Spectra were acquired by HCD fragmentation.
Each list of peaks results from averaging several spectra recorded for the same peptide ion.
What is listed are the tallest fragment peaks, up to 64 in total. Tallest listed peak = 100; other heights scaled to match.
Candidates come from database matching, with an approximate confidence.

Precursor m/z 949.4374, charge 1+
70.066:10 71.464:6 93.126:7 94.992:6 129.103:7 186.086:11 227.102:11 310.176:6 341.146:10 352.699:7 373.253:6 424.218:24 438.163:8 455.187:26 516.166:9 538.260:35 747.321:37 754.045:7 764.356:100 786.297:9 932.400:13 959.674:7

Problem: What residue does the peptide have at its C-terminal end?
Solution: Lysine, symbol K.

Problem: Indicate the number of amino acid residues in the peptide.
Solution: It contains 8 residues.

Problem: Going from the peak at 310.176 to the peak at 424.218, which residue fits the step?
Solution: Delta = 114.042; match: asparagine (N) (residue mass 114.043).

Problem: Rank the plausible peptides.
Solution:
- GQPENNYK - 99%

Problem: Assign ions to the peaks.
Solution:
immonium P	70.066
y1-H2O	129.103
b2	186.086
internal PE	227.102
y2	310.176
internal PEN	341.146
y3	424.218
internal PENN	455.187
y4	538.260
y6	764.356
b7-NH3	786.297

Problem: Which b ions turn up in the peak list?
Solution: b2.